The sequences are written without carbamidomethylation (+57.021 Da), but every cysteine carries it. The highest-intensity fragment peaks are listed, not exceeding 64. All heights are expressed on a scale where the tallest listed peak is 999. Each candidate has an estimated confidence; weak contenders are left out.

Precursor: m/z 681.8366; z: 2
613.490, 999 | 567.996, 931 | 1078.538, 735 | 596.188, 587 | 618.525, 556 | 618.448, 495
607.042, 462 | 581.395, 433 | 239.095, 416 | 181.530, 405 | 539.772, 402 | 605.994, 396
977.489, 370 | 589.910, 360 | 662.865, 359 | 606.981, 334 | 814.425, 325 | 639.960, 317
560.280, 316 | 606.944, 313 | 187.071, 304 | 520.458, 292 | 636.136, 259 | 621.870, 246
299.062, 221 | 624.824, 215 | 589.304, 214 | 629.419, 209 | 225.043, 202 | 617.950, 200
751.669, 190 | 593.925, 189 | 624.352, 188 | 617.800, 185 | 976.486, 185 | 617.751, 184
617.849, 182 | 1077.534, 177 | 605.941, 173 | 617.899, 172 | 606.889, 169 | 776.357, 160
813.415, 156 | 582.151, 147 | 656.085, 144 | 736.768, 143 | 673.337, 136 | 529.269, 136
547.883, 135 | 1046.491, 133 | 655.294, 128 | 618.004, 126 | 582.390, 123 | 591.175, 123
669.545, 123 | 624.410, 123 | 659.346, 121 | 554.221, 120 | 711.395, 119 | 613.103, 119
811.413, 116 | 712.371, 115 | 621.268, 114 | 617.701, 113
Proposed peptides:
1. DAVTYTEHAK(lac)R, probability 30%
Explained peaks: 187.07 b2; 712.37 y5; 813.42 y6; 976.49 y7; 1077.53 y8

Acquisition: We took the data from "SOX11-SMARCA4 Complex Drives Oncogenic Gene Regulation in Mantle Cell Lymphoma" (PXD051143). The sample was taken from Homo sapiens. The sample: strain: JVM2; material: nuclear protein extract; genotype: BioID2 only (control); treatment: doxycycline 0.1 ug/mL and biotin 50 uM; time: 24 h; extract: streptavidin pull-down of biotinylated proteins. Protein digestion was performed with trypsin. Note that the data were acquired on Orbitrap Fusion Lumos with HCD fragmentation.